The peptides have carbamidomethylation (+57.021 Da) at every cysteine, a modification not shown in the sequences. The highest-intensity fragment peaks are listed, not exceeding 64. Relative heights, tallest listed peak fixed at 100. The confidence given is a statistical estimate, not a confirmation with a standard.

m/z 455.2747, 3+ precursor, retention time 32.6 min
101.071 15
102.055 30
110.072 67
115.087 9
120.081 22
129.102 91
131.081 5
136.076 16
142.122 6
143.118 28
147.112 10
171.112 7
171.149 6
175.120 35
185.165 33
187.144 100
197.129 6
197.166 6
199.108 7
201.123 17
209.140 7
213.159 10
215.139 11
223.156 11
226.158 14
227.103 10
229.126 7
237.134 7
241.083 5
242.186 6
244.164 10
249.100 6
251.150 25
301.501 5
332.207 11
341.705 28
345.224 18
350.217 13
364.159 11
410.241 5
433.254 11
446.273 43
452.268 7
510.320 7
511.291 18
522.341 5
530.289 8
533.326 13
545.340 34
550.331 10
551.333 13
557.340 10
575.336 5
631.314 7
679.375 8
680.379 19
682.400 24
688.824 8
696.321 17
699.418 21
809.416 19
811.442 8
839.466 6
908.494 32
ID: TLKLPEHVTVAR (99%)
Mods: none
Calculated mass: 1362.7983 Da
Backbone bonds with an ion: 9 of 11
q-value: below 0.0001
Observed mass: 1362.802 Da
Identified fragments: 187.144 a2; 110.072 imm H; 446.273 y4; 175.120 y1; 545.340 y5; 908.494 y8; 102.055 imm E; 341.705 b6(2+); 143.118 int. VA-CO; 682.400 b6; 345.224 y3; 511.291 y9(2+); 201.123 int. VT; 364.159 int. PEH; 215.139 b2; 227.103 int. PE; 811.442 y7; 237.134 int. HV; 171.112 int. VA; 209.140 int. HV-CO; 229.126 y2-NH3; 199.108 int. PE-CO; 197.129 b2-H2O; 242.186 int. LK; 575.336 y10(2+); 410.241 b7(2+)

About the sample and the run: The sample comes from Streptomyces peucetius subsp. caesius. Digestion enzyme: trypsin. Instrument used: Q Exactive HF. Fragmentation used: HCD.